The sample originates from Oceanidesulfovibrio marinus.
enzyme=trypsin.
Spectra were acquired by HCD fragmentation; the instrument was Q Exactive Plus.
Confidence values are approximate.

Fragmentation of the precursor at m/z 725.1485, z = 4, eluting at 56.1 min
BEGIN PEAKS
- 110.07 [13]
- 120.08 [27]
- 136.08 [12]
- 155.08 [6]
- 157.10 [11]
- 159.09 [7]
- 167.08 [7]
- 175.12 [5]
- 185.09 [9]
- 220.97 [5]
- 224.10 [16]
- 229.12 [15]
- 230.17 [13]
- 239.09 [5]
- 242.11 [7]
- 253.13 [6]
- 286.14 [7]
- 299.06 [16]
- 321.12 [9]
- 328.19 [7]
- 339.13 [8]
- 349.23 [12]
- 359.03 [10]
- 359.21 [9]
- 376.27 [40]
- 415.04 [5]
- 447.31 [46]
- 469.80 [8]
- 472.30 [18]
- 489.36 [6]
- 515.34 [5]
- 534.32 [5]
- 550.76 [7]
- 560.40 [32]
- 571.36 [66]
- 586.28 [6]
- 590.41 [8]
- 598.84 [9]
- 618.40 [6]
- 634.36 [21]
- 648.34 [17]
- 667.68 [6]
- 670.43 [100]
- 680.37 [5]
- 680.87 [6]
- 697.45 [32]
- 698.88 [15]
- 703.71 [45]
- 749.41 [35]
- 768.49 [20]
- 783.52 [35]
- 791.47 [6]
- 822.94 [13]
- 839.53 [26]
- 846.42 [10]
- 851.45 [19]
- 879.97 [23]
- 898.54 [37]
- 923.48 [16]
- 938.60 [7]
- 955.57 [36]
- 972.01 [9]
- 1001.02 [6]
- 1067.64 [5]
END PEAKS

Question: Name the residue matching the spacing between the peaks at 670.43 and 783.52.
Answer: A difference of 113.09 is observed; it matches leucine or isoleucine (L/I), residue mass 113.08.

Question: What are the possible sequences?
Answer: {"[TMT6plex]-ELVVLDGPSGGFTEAEEVAAHLAK[TMT6plex]": "99%"}

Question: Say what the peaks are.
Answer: 110.07 immonium H, 120.08 immonium F, 155.08 internal GP, 157.10 internal PS-CO, 167.08 internal PS-H2O, 185.09 internal PS, 224.10 internal GPS-H2O, 229.12 internal LD, 230.17 tag ion, 242.11 internal GPS, 286.14 internal LDG, 328.19 internal VLD, 349.23 y4^2, 359.21 b1, 376.27 y1, 447.31 y2, 469.80 y7^2, 472.30 b2, 534.32 y8^2, 560.40 y3, 571.36 b3, 598.84 y9^2, 634.36 y10^2, 648.34 y17^3, 670.43 b4, 697.45 y4, 698.88 y11^2, 749.41 y12^2, 768.49 y5, 783.52 b5, 822.94 y13^2, 839.53 y6, 851.45 y14^2, 879.97 y15^2, 898.54 b6, 923.48 y16^2, 938.60 y7, 955.57 b7, 972.01 y17^2, 1067.64 y8

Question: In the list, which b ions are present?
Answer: b1, b2, b3, b4, b5, b6 and b7.

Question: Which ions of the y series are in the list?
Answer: y1, y2, y3, y4, y5, y6, y7, y8, y9, y10, y11, y12, y13, y14, y15, y16 and y17.

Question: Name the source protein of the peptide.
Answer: Electron transfer flavoprotein subunit beta (DQK91_00990, A0A6P1ZL71), residues 88 to 111.

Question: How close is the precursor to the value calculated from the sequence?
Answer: Calculation gives m/z 725.1470, hence an error of +2.1 ppm.